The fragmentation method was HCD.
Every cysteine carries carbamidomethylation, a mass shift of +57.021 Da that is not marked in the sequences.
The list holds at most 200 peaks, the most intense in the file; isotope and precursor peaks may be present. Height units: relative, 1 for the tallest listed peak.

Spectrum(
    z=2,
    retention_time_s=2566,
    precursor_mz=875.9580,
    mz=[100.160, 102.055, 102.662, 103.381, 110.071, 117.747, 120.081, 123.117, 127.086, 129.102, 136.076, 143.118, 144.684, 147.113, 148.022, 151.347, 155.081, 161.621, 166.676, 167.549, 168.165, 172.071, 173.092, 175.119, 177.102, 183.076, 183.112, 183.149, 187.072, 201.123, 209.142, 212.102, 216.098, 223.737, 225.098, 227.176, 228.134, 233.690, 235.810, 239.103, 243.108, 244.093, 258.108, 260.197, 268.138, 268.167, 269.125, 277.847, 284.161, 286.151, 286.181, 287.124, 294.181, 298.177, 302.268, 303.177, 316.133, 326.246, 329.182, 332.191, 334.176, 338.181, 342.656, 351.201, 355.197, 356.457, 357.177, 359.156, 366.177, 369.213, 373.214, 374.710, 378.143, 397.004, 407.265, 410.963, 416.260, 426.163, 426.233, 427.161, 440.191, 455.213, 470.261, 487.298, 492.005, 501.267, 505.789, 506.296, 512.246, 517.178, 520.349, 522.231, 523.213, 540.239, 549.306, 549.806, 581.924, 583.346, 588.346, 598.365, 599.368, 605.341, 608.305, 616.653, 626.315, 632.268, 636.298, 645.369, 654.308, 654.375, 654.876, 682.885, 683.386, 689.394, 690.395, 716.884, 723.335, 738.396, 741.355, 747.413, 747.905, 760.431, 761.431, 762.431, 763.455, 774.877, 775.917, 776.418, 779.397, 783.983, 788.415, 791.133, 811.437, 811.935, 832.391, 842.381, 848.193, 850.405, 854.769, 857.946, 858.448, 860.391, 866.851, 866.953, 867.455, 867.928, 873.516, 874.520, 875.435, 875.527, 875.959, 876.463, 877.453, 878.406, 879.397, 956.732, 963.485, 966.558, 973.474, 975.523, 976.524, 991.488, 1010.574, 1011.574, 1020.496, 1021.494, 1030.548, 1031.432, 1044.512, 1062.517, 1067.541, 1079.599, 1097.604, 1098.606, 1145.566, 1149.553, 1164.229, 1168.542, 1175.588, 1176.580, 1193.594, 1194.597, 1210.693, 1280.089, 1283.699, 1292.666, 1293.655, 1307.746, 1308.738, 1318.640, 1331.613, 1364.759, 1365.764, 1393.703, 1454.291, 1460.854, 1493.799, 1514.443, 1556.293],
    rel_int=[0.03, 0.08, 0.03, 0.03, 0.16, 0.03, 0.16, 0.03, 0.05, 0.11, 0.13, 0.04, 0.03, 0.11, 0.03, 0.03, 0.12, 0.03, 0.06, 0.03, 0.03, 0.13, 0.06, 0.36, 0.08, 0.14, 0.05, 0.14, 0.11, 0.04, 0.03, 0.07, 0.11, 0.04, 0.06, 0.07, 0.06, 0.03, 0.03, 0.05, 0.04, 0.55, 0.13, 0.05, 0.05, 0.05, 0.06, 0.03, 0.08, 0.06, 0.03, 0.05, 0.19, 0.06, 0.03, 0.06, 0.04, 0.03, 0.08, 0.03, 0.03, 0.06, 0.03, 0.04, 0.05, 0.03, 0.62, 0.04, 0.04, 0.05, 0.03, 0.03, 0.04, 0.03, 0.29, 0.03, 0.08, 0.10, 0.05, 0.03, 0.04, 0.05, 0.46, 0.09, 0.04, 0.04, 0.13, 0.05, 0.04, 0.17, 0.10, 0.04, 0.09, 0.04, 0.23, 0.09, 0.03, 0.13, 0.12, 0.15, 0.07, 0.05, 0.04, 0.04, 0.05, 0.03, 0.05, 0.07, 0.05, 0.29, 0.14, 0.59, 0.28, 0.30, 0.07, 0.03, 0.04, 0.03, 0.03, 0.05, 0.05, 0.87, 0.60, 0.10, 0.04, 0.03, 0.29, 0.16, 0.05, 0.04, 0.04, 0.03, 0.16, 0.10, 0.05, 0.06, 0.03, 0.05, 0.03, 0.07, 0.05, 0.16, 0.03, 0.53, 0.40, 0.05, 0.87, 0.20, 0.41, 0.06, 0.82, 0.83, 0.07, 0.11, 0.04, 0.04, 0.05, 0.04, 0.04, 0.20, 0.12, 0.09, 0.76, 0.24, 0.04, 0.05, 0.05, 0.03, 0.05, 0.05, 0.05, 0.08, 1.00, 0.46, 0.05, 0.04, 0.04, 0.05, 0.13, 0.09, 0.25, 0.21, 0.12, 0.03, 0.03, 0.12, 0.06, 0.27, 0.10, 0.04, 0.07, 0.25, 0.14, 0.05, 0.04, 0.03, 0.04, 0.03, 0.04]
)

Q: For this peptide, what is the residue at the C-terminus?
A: Arginine [R].

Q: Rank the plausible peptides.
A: EAGEGPISHLATTALQR
Assignment confidence: 99%
Runners-up: none in contention

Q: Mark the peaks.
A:
* 175.119 = y1
* 303.177 = y2
* 416.260 = y3
* 487.298 = y4
* 588.346 = y5
* 689.394 = y6
* 760.431 = y7
* 873.516 = y8
* 1010.574 = y9
* 505.789 = y9 2+
* 1097.604 = y10
* 549.306 = y10 2+
* 1210.693 = y11
* 1307.746 = y12
* 654.375 = y12 2+
* 1364.759 = y13
* 682.885 = y13 2+
* 1493.799 = y14
* 747.413 = y14 2+
* 775.917 = y15 2+
* 811.437 = y16 2+
* 258.108 = b3
* 654.308 = b7
* 878.406 = b9
* 991.488 = b10
* 1062.517 = b11
* 286.151 = y2-NH3
* 1079.599 = y10-H2O
* 645.369 = y12-H2O 2+
* 738.396 = y14-H2O 2+
* 183.076 = b2-H2O
* 426.163 = b5-H2O
* 523.213 = b6-H2O
* 636.298 = b7-H2O
* 723.335 = b8-H2O
* 860.391 = b9-H2O
* 973.474 = b10-H2O
* 1044.512 = b11-H2O
* 1145.566 = b12-H2O
* 102.055 = a1
* 173.092 = a2
* 626.315 = a7
* 850.405 = a9
* 963.485 = a10
* 866.953 = parent-H2O 2+
* 875.959 = parent 2+
* 127.086 = int(GP-CO)
* 155.081 = int(GP)
* 183.112 = int(IS-H2O)
* 187.072 = int(GE)
* 201.123 = int(IS)
* 225.098 = int(SH)
* 244.093 = int(GEG)
* 268.167 = int(GPI)
* 298.177 = int(PIS)
* 338.181 = int(ISH)
* 355.197 = int(GPIS)
* 110.071 = H immonium
* 549.806 = y10 2+ iso1
* 654.876 = y12 2+ iso1
* 683.386 = y13 2+ iso1
* 690.395 = y6 iso1
* 761.431 = y7 iso1
* 762.431 = y7 iso2
* 776.418 = y15 2+ iso1
* 811.935 = y16 2+ iso1
* 867.455 = parent-H2O 2+ iso1
* 874.520 = y8 iso1
* 875.527 = y8 iso2
* 876.463 = parent 2+ iso1
* 1011.574 = y9 iso1
* 1098.606 = y10 iso1
* 1308.738 = y12 iso1
* 1365.764 = y13 iso1

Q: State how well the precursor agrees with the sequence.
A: Calc. m/z 875.9578, error +0.3 ppm.

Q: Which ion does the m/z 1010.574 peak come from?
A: The signal at m/z 1010.574 corresponds to y9, namely the last 9 residues (HLATTALQR), charge 1+.